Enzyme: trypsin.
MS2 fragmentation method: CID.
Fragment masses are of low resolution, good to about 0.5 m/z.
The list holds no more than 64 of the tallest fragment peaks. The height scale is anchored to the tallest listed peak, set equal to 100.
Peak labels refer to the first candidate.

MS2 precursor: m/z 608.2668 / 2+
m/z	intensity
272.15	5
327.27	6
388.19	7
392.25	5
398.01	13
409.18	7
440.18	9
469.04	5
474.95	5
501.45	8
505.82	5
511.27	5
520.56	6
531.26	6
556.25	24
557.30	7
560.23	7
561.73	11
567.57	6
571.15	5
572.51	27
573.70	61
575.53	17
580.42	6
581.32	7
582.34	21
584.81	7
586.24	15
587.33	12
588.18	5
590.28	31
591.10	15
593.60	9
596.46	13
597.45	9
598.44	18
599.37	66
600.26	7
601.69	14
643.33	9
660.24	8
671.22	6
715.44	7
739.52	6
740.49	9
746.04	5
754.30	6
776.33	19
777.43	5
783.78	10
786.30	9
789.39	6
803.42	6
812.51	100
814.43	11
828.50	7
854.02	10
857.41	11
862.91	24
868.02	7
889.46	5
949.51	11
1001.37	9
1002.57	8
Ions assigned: 409.18 is y3, 556.25 is y4, 671.22 is y5, 786.30 is y6, 857.41 is y7, 1001.37 is y9, 272.15 is b3, 660.24 is b7, 392.25 is y3-17, 789.39 is b8-18, 599.37 is precursor-18(2+), 557.30 is y4 13C
Call: VDGSADDFSFR (prob. 99%)
Modifications: none
Monoisotopic mass: 1214.5204 Da
Bonds covered: 7 of 10